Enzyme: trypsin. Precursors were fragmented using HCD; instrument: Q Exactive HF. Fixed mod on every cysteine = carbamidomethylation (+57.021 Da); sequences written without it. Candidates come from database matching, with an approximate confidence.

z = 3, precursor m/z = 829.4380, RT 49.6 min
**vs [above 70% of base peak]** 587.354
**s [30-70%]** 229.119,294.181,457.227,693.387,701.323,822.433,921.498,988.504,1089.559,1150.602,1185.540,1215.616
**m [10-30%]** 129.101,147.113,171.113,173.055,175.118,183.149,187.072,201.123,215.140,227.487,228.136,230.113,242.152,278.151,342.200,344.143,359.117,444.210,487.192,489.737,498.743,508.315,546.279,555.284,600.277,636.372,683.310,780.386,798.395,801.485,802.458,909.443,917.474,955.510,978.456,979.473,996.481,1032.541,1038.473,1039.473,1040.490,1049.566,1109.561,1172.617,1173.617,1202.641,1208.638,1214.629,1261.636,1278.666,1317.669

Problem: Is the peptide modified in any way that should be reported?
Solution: No, none.

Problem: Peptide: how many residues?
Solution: The peptide has 23 residues.

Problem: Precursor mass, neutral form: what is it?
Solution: 2485.292 Da [(m/z − 1.00728) × 3].

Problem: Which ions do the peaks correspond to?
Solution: 129.101 (y1-H2O+) | 147.113 (y1+) | 187.072 (int(EG)) | 215.140 (int(IT)) | 230.113 (int(QT)) | 294.181 (y2+) | 487.192 (b4+) | 489.737 (b9-H2O++) | 498.743 (b9++) | 508.315 (y4+) | 546.279 (b10-H2O++) | 555.284 (b10++) | 600.277 (b5+) | 636.372 (y6+) | 683.310 (b6-H2O+) | 693.387 (y7+) | 701.323 (b6+) | 822.433 (y8+) | 921.498 (y9+) | 978.456 (b9-H2O+) | 996.481 (b9+) | 1032.541 (y10-NH3+) | 1049.566 (y10+) | 1109.561 (b10+) | 1150.602 (y11+) | 1208.638 (b11+) | 1261.636 (y12-NH3+) | 1278.666 (y12+)

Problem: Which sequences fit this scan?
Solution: GYHEITPPTLVQTQVEGGATLFK [99%]
Probable second peptide in the scan: LDLDLTADSQPPVFK, charge 2, m/z 829.94; its peaks: 229.119 (b2+) | 342.200 (b3+) | 457.227 (b4+) | 587.354 (y5+) | 917.474 (y8+) | 988.504 (y9+) | 1089.559 (y10+) | 1202.641 (y11+) | 1317.669 (y12+)